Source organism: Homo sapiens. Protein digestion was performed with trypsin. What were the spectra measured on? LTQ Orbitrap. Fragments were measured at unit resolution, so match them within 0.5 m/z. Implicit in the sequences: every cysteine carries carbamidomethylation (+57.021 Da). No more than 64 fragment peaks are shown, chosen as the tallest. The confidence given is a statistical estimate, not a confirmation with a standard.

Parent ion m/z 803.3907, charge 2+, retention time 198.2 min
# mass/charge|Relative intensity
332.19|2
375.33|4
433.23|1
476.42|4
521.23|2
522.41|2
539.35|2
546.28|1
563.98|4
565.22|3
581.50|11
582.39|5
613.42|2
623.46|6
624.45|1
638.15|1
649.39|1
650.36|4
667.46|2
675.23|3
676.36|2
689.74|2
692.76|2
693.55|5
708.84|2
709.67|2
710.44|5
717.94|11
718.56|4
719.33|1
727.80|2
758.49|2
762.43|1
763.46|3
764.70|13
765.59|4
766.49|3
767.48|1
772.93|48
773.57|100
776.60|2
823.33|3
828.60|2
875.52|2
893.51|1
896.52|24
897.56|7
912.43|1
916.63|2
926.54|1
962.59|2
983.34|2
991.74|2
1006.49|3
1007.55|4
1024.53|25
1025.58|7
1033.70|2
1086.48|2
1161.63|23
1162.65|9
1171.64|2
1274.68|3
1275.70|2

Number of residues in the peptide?
A total of 12 residues.

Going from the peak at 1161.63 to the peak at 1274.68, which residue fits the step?
They sit 113.05 apart, and that matches leucine or isoleucine (L/I) (residue mass 113.08).

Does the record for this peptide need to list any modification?
Yes, the following: carbamylation on the N-terminus.

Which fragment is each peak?
mz,ion
332.19,b2
375.33,y3
476.42,y4
581.50,y9++
623.46,y5
624.45,y5 13C
693.55,b5-NH3
710.44,b5
717.94,y11++
823.33,b6
896.52,y7
897.56,y7 13C
983.34,b7
1006.49,y8-H2O
1007.55,y8-NH3
1024.53,y8
1025.58,y8 13C
1161.63,y9
1162.65,y9 13C
1274.68,y10
1275.70,y10 13C

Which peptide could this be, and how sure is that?
[+43.0058]-QCIHQLCFTSLR (high)

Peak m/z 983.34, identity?
m/z 983.34 is b7: the first 7 residues (QCIHQLC), charge 1+.

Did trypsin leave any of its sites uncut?
No missed sites.